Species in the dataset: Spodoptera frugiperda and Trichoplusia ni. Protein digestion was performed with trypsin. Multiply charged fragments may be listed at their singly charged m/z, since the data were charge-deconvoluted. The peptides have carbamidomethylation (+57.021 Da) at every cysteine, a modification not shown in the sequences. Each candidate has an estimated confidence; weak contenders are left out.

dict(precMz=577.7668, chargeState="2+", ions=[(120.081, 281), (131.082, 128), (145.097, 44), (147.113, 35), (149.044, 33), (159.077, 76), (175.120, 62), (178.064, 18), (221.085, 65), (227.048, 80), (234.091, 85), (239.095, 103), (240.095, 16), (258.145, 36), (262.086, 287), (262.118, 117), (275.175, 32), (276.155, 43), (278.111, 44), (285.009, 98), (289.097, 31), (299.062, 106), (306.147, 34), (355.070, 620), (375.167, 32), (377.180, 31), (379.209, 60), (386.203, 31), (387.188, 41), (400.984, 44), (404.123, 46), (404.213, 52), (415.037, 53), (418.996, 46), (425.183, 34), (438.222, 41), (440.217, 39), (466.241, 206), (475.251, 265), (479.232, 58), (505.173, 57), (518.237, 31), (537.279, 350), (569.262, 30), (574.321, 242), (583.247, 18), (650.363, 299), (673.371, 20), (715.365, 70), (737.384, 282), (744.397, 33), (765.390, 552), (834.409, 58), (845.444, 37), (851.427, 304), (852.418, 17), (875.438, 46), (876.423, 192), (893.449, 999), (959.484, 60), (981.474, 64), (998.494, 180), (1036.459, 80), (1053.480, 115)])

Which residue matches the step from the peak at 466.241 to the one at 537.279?
Difference 71.038, in line with alanine (A) (residue mass 71.037).

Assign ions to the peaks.
120.08 [imm. F], 131.08 [int. AS-CO], 159.08 [int. AS], 175.12 [y1], 234.09 [a2], 262.09 [b2], 289.10 [int. CQ], 379.21 [y3], 387.19 [int. DLAS], 404.12 [int. CQD], 438.22 [y8-H2O++], 466.24 [y4], 505.17 [b4], 518.24 [y9-H2O++], 537.28 [y5], 650.36 [y6], 765.39 [y7], 875.44 [y8-H2O], 876.42 [y8-NH3], 893.45 [y8], 1036.46 [y9-NH3], 1053.48 [y9]

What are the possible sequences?
TCQDLASGFR [near certain, 99%]